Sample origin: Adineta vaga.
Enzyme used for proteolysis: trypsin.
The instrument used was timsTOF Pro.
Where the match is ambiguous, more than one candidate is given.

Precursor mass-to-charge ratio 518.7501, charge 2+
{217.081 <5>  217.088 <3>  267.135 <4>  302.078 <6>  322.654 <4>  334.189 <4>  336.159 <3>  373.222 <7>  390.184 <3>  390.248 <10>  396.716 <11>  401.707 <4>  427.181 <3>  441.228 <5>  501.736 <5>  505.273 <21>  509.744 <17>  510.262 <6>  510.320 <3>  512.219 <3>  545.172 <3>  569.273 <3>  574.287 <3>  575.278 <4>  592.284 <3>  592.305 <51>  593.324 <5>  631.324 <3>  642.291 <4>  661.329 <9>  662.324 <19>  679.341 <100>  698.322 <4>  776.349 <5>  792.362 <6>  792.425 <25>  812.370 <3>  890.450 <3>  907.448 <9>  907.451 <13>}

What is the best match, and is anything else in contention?
EDLSSDSKR (99%)

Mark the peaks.
217.08	a2
373.22	y3-NH3
390.25	y3
396.72	y7++
427.18	b4-H2O
505.27	y4
509.74	p-H2O++
575.28	y5-NH3
592.31	y5
661.33	y6-H2O
679.34	y6
792.43	y7
907.45	y8

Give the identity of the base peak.
mz=679.341; ion=y6; description=the last 6 residues (SSDSKR), charge 1+

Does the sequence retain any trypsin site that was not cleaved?
1, on the C-terminal side of K8.

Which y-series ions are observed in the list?
y3, y4, y5, y6, y7 and y8.

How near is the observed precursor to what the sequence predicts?
Calculation gives m/z 518.7489, hence an error of +2.3 ppm.